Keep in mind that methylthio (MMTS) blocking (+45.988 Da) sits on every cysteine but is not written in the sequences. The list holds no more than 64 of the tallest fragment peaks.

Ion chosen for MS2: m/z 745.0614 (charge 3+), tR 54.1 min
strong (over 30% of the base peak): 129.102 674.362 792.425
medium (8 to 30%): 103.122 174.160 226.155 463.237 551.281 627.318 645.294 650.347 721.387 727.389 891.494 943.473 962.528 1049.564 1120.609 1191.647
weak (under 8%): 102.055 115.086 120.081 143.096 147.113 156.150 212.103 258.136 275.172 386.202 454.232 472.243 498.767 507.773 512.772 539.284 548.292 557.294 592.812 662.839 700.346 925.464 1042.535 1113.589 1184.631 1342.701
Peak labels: y1+ at 147.113, y2+ at 275.172, y4+ at 551.281, y5+ at 650.347, y6+ at 721.387, y7+ at 792.425, y8+ at 891.494, y9+ at 962.528, y10+ at 1049.564, y11+ at 1120.609, y12+ at 1191.647, b2+ at 226.155, b9+ at 943.473, b9++ at 472.243, b10+ at 1042.535, b11+ at 1113.589, b11++ at 557.294, b12+ at 1184.631, b12++ at 592.812, b14+ at 1342.701, y1-H2O+ at 129.102, y3-H2O+ at 386.202, b9-H2O+ at 925.464, b9-H2O++ at 463.237, b10-H2O++ at 512.772, b11-H2O++ at 548.292, b13-H2O++ at 627.318, b14-H2O++ at 662.839, imm E at 102.055, imm F at 120.081
Candidates, best first:
1. PKPTSTTETVAASAVAAVFEQK, probability 0.99
Modifications: none
Theoretical neutral mass: 2232.1638 Da
Precursor mass error: -0.6 ppm
Intensity explained: 61%
Backbone bonds with an ion: 13 of 21
Source protein: Pyruvate kinase 1 (CDC19, P00549)
Protein positions: 373-394
Protein's organism: Saccharomyces cerevisiae
Cleavage: one end was not made by the enzyme

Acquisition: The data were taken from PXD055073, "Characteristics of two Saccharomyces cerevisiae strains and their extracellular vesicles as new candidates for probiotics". The specimen is from Saccharomyces cerevisiae. Experimental condition: material: extracellular vesicles. For digestion, trypsin was used. For these measurements the instrument was Q Exactive.